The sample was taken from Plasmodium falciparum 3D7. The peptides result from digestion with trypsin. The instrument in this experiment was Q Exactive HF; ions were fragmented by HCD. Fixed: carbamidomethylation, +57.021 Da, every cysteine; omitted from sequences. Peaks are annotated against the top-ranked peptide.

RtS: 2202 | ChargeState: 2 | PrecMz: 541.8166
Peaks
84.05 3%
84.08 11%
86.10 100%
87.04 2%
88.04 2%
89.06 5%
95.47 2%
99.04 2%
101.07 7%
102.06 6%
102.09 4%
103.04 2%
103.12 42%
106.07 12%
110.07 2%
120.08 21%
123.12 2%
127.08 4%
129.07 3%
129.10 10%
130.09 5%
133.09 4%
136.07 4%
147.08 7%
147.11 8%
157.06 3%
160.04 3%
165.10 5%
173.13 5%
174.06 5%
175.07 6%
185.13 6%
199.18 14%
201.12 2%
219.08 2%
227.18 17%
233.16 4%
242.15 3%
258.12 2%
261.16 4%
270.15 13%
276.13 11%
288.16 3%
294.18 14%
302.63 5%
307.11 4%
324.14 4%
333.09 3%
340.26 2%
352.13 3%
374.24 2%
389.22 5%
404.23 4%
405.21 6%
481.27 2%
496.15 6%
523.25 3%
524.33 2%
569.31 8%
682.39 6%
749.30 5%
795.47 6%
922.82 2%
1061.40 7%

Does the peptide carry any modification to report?
The answer is no.

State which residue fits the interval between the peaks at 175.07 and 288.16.
The observed gap, 113.09, agrees with the residue mass of leucine or isoleucine (L/I), 113.08.

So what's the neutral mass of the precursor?
From (m/z − 1.00728) × 2 we get 1081.619 Da.

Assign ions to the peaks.
y1 +K = 147.11; y2 +F = 294.18; y4 +FQ = 569.31; y5 +L = 682.39; y6 +L = 795.47; b2 +SS = 175.07; b3 +I = 288.16; y1-H2O = 129.10; y1-NH3 = 130.09; y3-H2O = 404.23; y3-NH3 = 405.21; b2-H2O = 157.06; b3-H2O = 270.15; a2 = 147.08; internal SI-CO = 173.13; internal IL-CO = 199.18; internal SI = 201.12; internal IL = 227.18; internal LF-CO = 233.16; internal LF = 261.16; internal FQ = 276.13; internal ILL = 340.26; internal LLF = 374.24; internal LFQ = 389.22; Q-NH3 immonium = 84.05; K-NH3 immonium = 84.08; L/I immonium = 86.10; Q immonium = 101.07; F immonium = 120.08

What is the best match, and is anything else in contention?
SSILLFQFK [0.99]

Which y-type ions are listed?
y1, y2, y4, y5 and y6.

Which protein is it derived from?
VPS13 domain-containing protein, putative (PF3D7_1346400, C0H5H6), residues 4928 to 4936.